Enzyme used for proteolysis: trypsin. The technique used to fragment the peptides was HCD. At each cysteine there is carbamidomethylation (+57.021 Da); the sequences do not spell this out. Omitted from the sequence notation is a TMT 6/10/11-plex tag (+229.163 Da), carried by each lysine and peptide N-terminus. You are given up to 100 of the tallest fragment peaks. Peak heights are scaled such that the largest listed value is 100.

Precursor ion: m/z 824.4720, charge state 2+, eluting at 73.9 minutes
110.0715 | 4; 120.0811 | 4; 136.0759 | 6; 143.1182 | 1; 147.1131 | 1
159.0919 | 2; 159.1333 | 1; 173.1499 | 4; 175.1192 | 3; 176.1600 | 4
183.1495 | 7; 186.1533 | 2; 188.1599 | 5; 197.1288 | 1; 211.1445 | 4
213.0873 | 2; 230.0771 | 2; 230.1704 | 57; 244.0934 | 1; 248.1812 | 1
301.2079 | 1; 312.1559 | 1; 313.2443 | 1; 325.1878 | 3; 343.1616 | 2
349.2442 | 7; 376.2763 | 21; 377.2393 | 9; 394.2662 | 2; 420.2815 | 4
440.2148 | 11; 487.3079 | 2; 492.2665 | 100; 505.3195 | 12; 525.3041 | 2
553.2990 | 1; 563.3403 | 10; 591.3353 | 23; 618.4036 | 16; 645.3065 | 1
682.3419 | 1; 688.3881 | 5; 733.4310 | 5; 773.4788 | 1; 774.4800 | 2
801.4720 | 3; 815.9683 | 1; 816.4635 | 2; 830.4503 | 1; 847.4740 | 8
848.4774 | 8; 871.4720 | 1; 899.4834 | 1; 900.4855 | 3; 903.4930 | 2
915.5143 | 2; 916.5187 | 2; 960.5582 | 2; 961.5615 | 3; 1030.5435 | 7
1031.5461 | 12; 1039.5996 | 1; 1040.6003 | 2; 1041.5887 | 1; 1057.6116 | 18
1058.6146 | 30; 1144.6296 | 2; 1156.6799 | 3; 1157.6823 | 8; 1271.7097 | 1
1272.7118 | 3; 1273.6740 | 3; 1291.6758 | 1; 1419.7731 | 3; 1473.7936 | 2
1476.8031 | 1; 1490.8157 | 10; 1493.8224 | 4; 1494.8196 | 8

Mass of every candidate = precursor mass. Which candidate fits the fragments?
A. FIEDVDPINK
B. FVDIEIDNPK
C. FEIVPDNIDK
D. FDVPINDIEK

D - FDVPINDIEK. b and y ions matched: 3 for A, 5 for B, 3 for C and 16 for D.

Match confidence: 0.99
Explained peaks:
ion	m/z
imm. F	120.0811
int. PI-28	183.1495
int. VP	197.1288
int. PI	211.1445
int. ND	230.0771
tag ion	230.1704
int. DVP	312.1559
int. PIN	325.1878
int. IND	343.1616
a(1)	349.2442
y(1)	376.2763
b(1)	377.2393
int. PIND	440.2148
y(2)-18	487.3079
b(2)	492.2665
y(2)	505.3195
int. PINDI	553.2990
a(3)	563.3403
b(3)	591.3353
y(3)	618.4036
int. PINDIE	682.3419
b(4)	688.3881
y(4)	733.4310
a(5)	773.4788
b(5)	801.4720
y(5)-17	830.4503
y(5)	847.4740
y(5) isotope	848.4774
b(6)	915.5143
b(6) isotope	916.5187
y(6)	960.5582
b(7)	1030.5435
y(7)-18	1039.5996
y(7)	1057.6116
y(8)	1156.6799
y(9)	1271.7097